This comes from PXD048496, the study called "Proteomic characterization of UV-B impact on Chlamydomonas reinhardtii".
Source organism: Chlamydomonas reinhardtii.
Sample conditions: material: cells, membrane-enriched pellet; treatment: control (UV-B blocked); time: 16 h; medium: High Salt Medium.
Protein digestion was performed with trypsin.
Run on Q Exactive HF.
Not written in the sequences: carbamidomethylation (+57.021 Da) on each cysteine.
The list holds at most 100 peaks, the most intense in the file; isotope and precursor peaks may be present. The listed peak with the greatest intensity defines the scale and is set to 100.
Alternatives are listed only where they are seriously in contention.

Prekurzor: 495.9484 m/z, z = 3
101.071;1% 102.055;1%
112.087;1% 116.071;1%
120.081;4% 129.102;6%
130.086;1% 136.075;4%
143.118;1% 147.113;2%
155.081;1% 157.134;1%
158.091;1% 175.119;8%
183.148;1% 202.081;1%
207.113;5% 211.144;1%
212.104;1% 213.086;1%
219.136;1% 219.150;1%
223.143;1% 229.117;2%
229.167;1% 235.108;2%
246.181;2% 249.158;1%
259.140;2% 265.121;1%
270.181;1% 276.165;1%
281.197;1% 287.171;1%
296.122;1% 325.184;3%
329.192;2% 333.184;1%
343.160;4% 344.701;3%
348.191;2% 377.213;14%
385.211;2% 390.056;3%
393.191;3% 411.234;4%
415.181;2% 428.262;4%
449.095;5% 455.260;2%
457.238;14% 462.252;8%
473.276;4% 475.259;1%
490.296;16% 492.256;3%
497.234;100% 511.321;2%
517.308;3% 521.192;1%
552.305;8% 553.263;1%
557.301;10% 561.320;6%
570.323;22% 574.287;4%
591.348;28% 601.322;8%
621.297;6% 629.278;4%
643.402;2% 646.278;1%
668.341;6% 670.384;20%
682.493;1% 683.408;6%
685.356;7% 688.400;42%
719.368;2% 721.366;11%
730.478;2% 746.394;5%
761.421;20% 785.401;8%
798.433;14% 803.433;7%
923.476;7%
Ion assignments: y1 175.12, y2 276.17, y3 377.21, y4 490.30, y5 591.35, y6 688.40, y6++ 344.70, y7 803.43, b4 457.24, b5 570.32, b6 683.41, b7 798.43, y1-NH3 158.09, y2-NH3 259.14, y4-NH3 473.28, y5-H2O++ 287.17, y6-H2O 670.38, y7-H2O 785.40, b2-NH3 211.14, b3-NH3 325.18, b5-H2O 552.31, int(DP) 213.09, int(DL) 229.12, int(NDL) 343.16, immonium R-NH3 112.09
Putative peptide: KVNDLIDPTITTR
Conf.: 0.99
Modified residues: none
Chemical formula: C64H112N18O22
Monoisotopic mass: 1484.8199 Da
Precursor mass error: +2.4 ppm
Share of listed intensity explained: 44%
Backbone bonds with an ion: 9 of 12
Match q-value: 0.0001
Protein: Uncharacterized protein (CHLRE_12g510850v5, A8IKQ9)
Taxon: Chlamydomonas reinhardtii
Observed mass: 1484.823 Da